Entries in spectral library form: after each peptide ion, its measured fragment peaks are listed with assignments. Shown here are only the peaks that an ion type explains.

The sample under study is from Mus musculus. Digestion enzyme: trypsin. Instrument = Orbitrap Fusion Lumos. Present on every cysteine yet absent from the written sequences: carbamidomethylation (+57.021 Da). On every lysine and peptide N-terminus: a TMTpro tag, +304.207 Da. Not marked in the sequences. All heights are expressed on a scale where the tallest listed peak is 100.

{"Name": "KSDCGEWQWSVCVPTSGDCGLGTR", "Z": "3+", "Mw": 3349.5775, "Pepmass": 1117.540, "ions": [
  {"productMz": 159.09, "intensity": 11, "label": "Imm-W"},
  {"productMz": 175.12, "intensity": 16, "label": "y1"},
  {"productMz": 305.22, "intensity": 10, "label": "intact tag"},
  {"productMz": 470.30, "intensity": 9, "label": "b3^2"},
  {"productMz": 643.34, "intensity": 48, "label": "b6^2"},
  {"productMz": 663.33, "intensity": 54, "label": "y6"},
  {"productMz": 736.39, "intensity": 36, "label": "b7^2"},
  {"productMz": 760.34, "intensity": 7, "label": "y7-18"},
  {"productMz": 800.42, "intensity": 60, "label": "b8^2"},
  {"productMz": 893.45, "intensity": 9, "label": "b9^2"},
  {"productMz": 893.95, "intensity": 11, "label": "b9^2+i"},
  {"productMz": 922.41, "intensity": 8, "label": "y9"},
  {"productMz": 927.97, "intensity": 15, "label": "b10-18^2"},
  {"productMz": 928.45, "intensity": 18, "label": "b10-17^2"},
  {"productMz": 936.97, "intensity": 12, "label": "b10^2"},
  {"productMz": 1023.45, "intensity": 14, "label": "y10"},
  {"productMz": 1103.50, "intensity": 9, "label": "y11-17"},
  {"productMz": 1120.51, "intensity": 100, "label": "y11"},
  {"productMz": 1219.58, "intensity": 13, "label": "y12"},
  {"productMz": 1285.67, "intensity": 9, "label": "b6"},
  {"productMz": 1379.62, "intensity": 22, "label": "y13"},
  {"productMz": 1565.71, "intensity": 14, "label": "y15"}
]}
Match probability: 0.99